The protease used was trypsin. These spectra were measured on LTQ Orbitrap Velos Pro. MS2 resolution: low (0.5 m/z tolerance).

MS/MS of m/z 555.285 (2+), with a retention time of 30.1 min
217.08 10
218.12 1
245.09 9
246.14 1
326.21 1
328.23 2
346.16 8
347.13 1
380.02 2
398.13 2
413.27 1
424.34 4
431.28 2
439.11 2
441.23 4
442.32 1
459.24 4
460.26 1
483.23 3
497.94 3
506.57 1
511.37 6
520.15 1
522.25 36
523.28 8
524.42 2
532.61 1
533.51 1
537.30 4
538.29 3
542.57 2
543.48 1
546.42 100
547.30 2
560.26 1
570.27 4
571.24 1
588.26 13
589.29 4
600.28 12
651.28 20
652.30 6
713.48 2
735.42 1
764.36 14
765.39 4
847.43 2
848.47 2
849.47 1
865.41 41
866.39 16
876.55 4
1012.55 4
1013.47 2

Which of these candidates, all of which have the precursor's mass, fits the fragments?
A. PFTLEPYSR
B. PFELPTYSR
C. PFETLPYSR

A
The counts of b and y ions that match are 12 for A, 5 for B and 7 for C.

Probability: 0.99
Peak identities:
- 217.08: a2
- 245.09: b2
- 328.23: b3-H2O
- 346.16: b3
- 424.34: y7-H2O^2
- 441.23: b4-H2O
- 442.32: b4-H2O M+1
- 459.24: b4
- 460.26: b4 M+1
- 522.25: y4
- 523.28: y4 M+1
- 546.42: precursor-H2O^2
- 570.27: b5-H2O
- 571.24: b5-H2O M+1
- 588.26: b5
- 589.29: b5 M+1
- 651.28: y5
- 652.30: y5 M+1
- 764.36: y6
- 765.39: y6 M+1
- 847.43: y7-H2O
- 865.41: y7
- 866.39: y7 M+1
- 1012.55: y8
- 1013.47: y8 M+1